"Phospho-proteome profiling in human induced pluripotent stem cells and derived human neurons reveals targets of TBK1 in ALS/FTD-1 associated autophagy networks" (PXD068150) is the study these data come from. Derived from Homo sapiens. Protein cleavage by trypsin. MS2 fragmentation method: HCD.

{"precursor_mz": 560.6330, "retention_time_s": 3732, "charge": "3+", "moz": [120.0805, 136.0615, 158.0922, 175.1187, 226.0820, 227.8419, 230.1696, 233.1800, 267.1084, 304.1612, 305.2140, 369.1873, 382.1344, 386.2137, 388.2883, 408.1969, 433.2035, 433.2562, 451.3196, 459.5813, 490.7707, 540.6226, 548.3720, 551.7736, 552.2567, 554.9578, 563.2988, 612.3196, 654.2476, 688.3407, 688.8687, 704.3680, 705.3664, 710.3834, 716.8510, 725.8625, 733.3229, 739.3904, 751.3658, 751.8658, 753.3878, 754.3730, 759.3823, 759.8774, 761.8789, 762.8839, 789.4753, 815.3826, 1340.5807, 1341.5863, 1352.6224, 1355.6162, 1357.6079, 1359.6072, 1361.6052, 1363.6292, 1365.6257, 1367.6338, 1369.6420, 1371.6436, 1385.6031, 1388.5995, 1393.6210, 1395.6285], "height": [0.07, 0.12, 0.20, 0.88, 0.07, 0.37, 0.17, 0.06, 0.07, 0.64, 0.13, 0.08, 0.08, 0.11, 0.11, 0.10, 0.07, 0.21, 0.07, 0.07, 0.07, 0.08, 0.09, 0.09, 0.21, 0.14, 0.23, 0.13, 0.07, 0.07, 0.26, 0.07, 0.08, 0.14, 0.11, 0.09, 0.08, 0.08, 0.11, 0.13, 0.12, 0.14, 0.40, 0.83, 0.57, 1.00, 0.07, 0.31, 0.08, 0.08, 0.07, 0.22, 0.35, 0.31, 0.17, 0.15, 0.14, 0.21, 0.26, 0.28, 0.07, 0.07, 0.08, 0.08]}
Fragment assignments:
175.1187 y1
304.1612 y2
433.2035 y3
433.2562 y4 2+
490.7707 y5 2+
563.2988 b2
815.3826 b4
408.1969 b4 2+
688.8687 b6 2+
753.3878 b7 2+
158.0922 y1-NH3
554.9578 p-NH3 3+
382.1344 internal EHD
305.2140 cleaved tag
Suggested sequence: (+304.21)-EEHDK(+304.21)EER - high, 99%
Modified residues: a TMTpro tag on the N-terminus and a TMTpro tag on K5
Theoretical neutral mass: 1678.8772 Da
Explained intensity: 29%
Bonds covered: 6 of 7
Protein: Epsin-1 (EPN1, Q9Y6I3)
Location: 222-229
Protein's organism: Homo sapiens
Measured neutral mass: 1678.877 Da
Order taken from the database: E1-E2